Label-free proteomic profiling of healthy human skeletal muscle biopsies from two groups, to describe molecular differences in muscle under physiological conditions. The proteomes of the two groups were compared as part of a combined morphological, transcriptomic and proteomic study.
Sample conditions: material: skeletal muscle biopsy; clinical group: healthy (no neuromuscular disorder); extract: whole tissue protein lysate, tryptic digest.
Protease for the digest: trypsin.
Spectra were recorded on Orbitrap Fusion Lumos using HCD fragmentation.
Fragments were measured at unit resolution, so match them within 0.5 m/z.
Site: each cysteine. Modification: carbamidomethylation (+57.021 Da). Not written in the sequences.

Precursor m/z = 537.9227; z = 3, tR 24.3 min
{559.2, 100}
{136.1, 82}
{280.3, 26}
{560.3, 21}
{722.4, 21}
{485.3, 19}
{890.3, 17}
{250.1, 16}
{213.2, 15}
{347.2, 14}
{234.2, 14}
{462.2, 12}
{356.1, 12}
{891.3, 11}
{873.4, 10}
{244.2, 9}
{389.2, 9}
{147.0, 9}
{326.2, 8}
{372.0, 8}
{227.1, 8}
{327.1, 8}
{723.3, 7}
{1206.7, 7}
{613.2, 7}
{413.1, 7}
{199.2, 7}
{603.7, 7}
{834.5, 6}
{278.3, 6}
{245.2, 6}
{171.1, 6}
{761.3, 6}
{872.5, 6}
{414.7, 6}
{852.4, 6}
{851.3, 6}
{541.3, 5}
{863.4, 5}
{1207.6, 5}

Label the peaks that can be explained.
147.0 y1
234.2 y2
347.2 y3
462.2 y4
559.2 y5
280.3 y5++
722.4 y6
851.3 y7
1206.7 y10
603.7 y10++
278.3 b2
761.3 b6
890.3 b7
541.3 y5-H2O
389.2 b3-NH3
485.3 b4-H2O
372.0 b6-H2O++
872.5 b7-H2O
873.4 b7-NH3
250.1 a2
136.1 imm Y
560.3 y5 M+1
723.3 y6 M+1
891.3 b7 M+1
1207.6 y10 M+1

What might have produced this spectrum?
NYKPEEEYPDLSK (99%)